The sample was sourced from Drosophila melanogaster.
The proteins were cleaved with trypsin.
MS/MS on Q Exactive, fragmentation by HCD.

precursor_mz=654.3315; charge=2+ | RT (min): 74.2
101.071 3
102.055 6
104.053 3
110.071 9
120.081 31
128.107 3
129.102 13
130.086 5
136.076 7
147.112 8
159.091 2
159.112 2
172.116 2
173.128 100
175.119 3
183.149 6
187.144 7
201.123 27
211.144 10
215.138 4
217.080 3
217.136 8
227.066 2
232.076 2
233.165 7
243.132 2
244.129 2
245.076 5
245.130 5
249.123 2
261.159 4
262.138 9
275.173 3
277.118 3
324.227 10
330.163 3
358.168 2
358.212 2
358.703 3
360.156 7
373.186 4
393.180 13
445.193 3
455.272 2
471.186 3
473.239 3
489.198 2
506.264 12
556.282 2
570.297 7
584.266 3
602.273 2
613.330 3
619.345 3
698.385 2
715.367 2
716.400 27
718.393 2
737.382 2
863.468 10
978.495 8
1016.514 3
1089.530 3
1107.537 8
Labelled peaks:
mz,ion
102.055,Imm-E
104.053,Imm-M
120.081,Imm-F
129.102,y1-18
130.086,y1-17
147.112,y1
173.128,a2
183.149,internal-PL-28
201.123,b2
211.144,internal-PL
215.138,internal-LE-28
217.080,internal-ED-28
227.066,internal-ED-18
243.132,internal-LE
244.129,y2-18
245.076,internal-ED
245.130,internal-FP
262.138,y2
324.227,internal-PLL
330.163,b3
358.212,internal-FPL
358.703,y6(2+)
360.156,internal-DFP
393.180,y3
445.193,b4
473.239,internal-DFPL
489.198,internal-EDFP
506.264,y4
570.297,internal-PLLMD
619.345,y5
698.385,y6-18
716.400,y6
863.468,y7
978.495,y8
1089.530,y9-18
1107.537,y9
Best candidate: SLEDFPLLMDK (99%)
PTMs: none
Calculated mass: 1306.6479 Da
Observed mass: 1306.648 Da